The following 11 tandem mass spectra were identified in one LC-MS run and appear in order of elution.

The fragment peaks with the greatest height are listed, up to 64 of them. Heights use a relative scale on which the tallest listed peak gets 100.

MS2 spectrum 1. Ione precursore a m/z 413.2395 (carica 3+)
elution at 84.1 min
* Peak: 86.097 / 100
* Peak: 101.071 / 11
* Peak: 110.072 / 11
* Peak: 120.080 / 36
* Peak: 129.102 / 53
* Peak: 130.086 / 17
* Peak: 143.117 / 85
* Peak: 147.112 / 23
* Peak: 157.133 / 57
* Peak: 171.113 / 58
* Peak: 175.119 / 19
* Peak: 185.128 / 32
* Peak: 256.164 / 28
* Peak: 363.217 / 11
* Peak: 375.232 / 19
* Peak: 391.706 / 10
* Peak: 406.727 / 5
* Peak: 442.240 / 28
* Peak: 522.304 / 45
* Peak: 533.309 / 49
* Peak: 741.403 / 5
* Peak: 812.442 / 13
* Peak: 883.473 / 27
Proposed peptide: VAALAAAHPAFAK
How sure: very strong
Calculated monoisotopic mass: 1236.6979 Da; Explained intensity: 85%; Cleavages seen: 6 of 12; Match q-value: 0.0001; Observed mass: 1236.697 Da
What each peak is:
147.112 y1
533.309 y5
741.403 y7
812.442 y8
406.727 y8(2+)
883.473 y9
442.240 y9(2+)
171.113 b2
129.102 y1-H2O
130.086 y1-NH3
143.117 a2
157.133 int(AL-CO)
185.128 int(AL)
256.164 int(AAL)
86.097 L/I immonium
110.072 H immonium
120.080 F immonium

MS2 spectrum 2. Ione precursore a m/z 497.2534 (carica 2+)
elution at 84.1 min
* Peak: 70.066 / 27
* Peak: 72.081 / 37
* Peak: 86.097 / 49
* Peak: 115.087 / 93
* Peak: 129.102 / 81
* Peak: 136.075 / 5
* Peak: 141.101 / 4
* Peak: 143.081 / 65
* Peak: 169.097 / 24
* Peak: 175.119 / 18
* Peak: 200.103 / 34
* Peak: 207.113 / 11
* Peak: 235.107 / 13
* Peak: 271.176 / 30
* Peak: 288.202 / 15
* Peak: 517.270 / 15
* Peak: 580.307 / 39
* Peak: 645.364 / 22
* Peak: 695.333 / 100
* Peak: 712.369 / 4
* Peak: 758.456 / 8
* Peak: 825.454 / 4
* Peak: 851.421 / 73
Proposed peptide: AAGVDYELR
How sure: very strong
Calculated monoisotopic mass: 992.4927 Da; Explained intensity: 72%; Cleavages seen: 6 of 8; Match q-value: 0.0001; Observed mass: 992.492 Da
What each peak is:
175.119 y1
288.202 y2
580.307 y4
695.333 y5
851.421 y7
143.081 b2
200.103 b3
271.176 y2-NH3
115.087 a2
72.081 V immonium
86.097 L/I immonium
136.075 Y immonium

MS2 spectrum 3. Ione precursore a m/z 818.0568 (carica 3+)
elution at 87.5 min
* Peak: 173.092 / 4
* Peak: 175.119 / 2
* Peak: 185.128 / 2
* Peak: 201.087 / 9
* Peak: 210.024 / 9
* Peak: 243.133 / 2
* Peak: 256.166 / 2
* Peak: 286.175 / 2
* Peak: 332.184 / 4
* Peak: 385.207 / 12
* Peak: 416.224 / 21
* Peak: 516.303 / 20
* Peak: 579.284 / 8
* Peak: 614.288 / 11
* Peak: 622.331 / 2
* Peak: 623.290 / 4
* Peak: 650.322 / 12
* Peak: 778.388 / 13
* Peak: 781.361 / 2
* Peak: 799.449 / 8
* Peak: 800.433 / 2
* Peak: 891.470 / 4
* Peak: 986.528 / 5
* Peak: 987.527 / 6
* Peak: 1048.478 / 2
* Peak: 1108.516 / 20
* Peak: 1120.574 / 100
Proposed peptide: TALAHQPHAC(+57.02)GTVGC(+57.02)LQAYPGSR
How sure: very strong
Calculated monoisotopic mass: 2451.1536 Da; Explained intensity: 38%; Cleavages seen: 12 of 22; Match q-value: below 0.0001; Observed mass: 2451.149 Da
What each peak is:
175.119 y1
416.224 y4
579.284 y5
650.322 y6
778.388 y7
891.470 y8
1108.516 y10
1048.478 y19(2+)
173.092 b2
286.175 b3
622.331 b6
623.290 b12(2+)
781.361 b15(2+)
614.288 b12-H2O(2+)
256.166 int(ALA)

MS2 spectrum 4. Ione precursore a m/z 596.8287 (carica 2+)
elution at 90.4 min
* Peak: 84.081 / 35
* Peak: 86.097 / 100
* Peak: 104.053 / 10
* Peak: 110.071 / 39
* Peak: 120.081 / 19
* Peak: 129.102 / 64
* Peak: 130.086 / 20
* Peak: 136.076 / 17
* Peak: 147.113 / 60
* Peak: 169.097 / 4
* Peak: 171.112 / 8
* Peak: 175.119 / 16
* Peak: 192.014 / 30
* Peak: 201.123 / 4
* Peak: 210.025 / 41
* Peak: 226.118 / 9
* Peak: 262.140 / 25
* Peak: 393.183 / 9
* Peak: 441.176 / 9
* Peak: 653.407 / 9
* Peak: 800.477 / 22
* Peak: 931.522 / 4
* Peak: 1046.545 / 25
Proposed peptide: VANRVIFMDK
How sure: very strong
Calculated monoisotopic mass: 1191.6434 Da; Explained intensity: 71%; Cleavages seen: 5 of 9; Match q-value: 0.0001; Observed mass: 1191.643 Da
What each peak is:
147.113 y1
262.140 y2
393.183 y3
171.112 b2
653.407 b6
800.477 b7
931.522 b8
1046.545 b9
129.102 y1-H2O
130.086 y1-NH3
84.081 K-NH3 immonium
86.097 L/I immonium
104.053 M immonium
120.081 F immonium

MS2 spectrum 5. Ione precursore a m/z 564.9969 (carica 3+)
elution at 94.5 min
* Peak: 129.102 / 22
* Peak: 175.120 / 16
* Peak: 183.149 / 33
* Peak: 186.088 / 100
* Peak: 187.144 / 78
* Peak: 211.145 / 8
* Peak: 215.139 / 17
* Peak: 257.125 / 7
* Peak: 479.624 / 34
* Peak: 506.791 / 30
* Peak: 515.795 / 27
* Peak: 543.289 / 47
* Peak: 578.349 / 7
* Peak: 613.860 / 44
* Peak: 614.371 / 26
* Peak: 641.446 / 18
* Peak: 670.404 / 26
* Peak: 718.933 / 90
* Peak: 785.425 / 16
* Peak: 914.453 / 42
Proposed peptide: ANAPLASADGLAPLKKR
How sure: strong
Calculated monoisotopic mass: 1691.9683 Da; Explained intensity: 56%; Cleavages seen: 7 of 16; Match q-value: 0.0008; Observed mass: 1691.969 Da
What each peak is:
175.120 y1
641.446 y5
578.349 y11(2+)
613.860 y12(2+)
670.404 y13(2+)
718.933 y14(2+)
479.624 y14(3+)
186.088 b2
257.125 b3
183.149 int(PL-CO)
211.145 int(PL)

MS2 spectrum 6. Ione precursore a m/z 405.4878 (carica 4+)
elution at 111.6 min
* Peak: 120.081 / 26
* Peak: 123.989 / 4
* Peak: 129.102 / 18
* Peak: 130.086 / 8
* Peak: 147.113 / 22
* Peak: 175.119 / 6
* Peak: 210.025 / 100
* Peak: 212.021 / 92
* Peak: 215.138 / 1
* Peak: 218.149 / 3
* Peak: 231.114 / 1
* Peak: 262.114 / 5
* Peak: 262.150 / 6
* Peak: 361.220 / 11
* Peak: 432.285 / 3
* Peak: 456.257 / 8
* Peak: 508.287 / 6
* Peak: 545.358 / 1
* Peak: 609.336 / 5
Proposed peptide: KKAQIAELQTFVSR
How sure: strong
Calculated monoisotopic mass: 1617.9202 Da; Explained intensity: 24%; Cleavages seen: 6 of 13; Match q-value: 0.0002; Observed mass: 1617.922 Da
What each peak is:
175.119 y1
262.150 y2
361.220 y3
508.287 y4
609.336 y5
129.102 b2(2+)
120.081 F immonium

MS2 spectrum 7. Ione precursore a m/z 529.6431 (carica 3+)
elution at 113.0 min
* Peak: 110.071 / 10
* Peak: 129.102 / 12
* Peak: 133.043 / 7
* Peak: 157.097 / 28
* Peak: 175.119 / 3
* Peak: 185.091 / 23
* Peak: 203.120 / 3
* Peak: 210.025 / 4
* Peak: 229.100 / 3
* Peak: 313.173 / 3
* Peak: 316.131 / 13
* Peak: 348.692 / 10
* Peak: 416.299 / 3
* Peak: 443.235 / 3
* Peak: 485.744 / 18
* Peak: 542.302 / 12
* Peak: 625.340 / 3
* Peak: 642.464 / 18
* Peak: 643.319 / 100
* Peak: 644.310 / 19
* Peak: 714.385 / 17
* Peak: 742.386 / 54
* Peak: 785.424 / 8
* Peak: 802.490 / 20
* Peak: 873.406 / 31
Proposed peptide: RQSAVTAAC(+57.02)LLLRK
How sure: strong
Calculated monoisotopic mass: 1585.9086 Da; Explained intensity: 27%; Cleavages seen: 6 of 13; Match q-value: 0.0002; Observed mass: 1585.907 Da
What each peak is:
416.299 y3
642.464 y5
802.490 y6
443.235 b4
542.302 b5
714.385 b7
785.424 b8
129.102 y1-H2O
625.340 b6-H2O
313.173 b6-H2O(2+)
348.692 b7-H2O(2+)
133.043 C(cam) immonium

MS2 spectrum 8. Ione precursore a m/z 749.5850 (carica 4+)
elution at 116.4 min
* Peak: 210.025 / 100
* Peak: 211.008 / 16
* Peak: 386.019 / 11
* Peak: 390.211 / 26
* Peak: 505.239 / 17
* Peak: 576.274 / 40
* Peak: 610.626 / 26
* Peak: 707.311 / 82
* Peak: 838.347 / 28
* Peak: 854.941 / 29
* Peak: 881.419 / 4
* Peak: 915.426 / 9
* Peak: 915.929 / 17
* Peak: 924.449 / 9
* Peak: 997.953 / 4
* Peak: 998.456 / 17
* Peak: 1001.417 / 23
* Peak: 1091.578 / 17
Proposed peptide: VIDREGKEVEQESFNSM(+15.99)YMMADSGAR
How sure: strong
Calculated monoisotopic mass: 2994.3158 Da; Explained intensity: 54%; Cleavages seen: 7 of 25; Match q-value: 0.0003; Observed mass: 2994.311 Da
What each peak is:
390.211 y4
505.239 y5
576.274 y6
707.311 y7
838.347 y8
1001.417 y9
924.449 b16(2+)
997.953 b17(2+)
915.426 b16-H2O(2+)
915.929 b16-NH3(2+)

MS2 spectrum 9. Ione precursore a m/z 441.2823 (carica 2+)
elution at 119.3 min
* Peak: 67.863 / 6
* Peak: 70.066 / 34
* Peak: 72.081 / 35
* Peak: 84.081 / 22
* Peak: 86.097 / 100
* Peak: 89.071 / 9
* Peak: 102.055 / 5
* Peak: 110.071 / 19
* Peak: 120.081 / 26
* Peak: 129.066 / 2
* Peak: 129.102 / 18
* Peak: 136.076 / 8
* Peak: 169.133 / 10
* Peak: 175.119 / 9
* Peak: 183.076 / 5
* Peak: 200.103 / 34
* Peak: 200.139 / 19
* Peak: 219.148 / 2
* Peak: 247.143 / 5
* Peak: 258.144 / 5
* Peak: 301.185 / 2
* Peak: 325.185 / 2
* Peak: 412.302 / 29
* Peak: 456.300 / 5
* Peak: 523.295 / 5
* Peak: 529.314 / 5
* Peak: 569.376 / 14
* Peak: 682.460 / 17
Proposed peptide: AQILALPR
How sure: very strong
Calculated monoisotopic mass: 880.5494 Da; Explained intensity: 47%; Cleavages seen: 3 of 7; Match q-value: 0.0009; Observed mass: 880.550 Da
What each peak is:
175.119 y1
569.376 y5
682.460 y6
200.103 b2
183.076 b2-NH3
70.066 P immonium
86.097 L/I immonium

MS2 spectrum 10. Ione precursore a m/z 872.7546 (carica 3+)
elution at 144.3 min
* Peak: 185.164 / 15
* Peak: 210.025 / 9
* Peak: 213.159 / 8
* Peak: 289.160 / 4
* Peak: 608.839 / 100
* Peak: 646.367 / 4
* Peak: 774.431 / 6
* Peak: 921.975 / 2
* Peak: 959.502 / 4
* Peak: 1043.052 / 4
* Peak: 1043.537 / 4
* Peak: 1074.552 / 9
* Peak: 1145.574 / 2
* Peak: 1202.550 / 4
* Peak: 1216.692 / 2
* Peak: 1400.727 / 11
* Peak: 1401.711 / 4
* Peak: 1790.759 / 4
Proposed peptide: VIEGIEGKPEGMAC(+57.02)ADNAQMLINR
How sure: strong
Calculated monoisotopic mass: 2615.2506 Da; Explained intensity: 29%; Cleavages seen: 7 of 23; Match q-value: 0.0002; Observed mass: 2615.242 Da
What each peak is:
289.160 y2
646.367 y5
774.431 y6
959.502 y8
1074.552 y9
1145.574 y10
1202.550 y22(2+)
213.159 b2
185.164 a2

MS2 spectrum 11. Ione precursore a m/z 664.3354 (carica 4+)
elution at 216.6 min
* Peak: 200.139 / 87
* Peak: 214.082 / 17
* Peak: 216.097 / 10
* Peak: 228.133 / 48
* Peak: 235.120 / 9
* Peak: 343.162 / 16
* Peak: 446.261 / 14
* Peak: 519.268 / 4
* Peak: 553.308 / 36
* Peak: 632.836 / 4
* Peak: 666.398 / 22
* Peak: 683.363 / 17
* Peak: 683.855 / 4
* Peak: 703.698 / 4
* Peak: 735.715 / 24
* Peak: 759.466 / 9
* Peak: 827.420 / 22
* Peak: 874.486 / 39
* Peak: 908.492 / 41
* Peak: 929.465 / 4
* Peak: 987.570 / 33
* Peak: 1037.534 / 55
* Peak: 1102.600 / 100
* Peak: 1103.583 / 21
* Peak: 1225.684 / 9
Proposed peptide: SSGAFPHIESYITNIENQISYKR
How sure: strong
Calculated monoisotopic mass: 2653.3136 Da; Explained intensity: 39%; Cleavages seen: 9 of 22; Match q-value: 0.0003; Observed mass: 2653.312 Da
What each peak is:
553.308 y4
666.398 y5
908.492 y7
1037.534 y8
519.268 y8(2+)
632.836 y10(2+)
683.363 y11(2+)
929.465 y15(2+)
735.715 y18(3+)
827.420 b22(3+)
214.082 b3-H2O
216.097 int(SGA)

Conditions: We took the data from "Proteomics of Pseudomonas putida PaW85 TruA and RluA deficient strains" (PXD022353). The sample originates from Pseudomonas putida KT2440. The sample: strain: PaW85 (KT2440 isogenic); material: whole cells; genotype: rluA deletion; medium: M9 glucose + casamino acids; time: mid-log phase. The sample was digested using trypsin. The instrument was LTQ Orbitrap XL.